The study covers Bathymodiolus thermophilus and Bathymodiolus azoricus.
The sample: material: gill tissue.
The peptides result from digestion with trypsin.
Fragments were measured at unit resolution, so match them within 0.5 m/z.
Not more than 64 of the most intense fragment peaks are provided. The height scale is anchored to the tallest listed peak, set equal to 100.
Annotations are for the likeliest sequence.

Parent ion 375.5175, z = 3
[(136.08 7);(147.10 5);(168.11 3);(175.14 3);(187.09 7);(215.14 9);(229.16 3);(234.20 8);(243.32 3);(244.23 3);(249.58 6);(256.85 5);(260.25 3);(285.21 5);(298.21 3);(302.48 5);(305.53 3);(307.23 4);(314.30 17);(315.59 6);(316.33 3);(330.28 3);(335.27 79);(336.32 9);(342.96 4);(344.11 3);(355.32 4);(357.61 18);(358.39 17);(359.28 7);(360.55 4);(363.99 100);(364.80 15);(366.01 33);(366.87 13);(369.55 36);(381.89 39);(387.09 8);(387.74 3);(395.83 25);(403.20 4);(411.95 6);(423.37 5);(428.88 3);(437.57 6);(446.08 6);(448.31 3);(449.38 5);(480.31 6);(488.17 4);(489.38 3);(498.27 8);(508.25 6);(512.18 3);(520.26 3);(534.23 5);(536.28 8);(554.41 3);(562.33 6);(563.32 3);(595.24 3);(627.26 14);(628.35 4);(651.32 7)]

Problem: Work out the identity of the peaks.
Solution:
ion	m/z
y1 +K	147.10
y2 +S	234.20
y3 +T	335.27
y4 +Y	498.27
y6^2 +ND	363.99
b2 +FH	285.21
b5 +LND	627.26
b5^2	314.30
b6^2 +Y	395.83
b6-18^2 or b6-17^2	387.09
parent-18^3	369.55
imm. Y	136.08
b5 iso1	628.35

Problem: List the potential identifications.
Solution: FHLNDYTSK 99%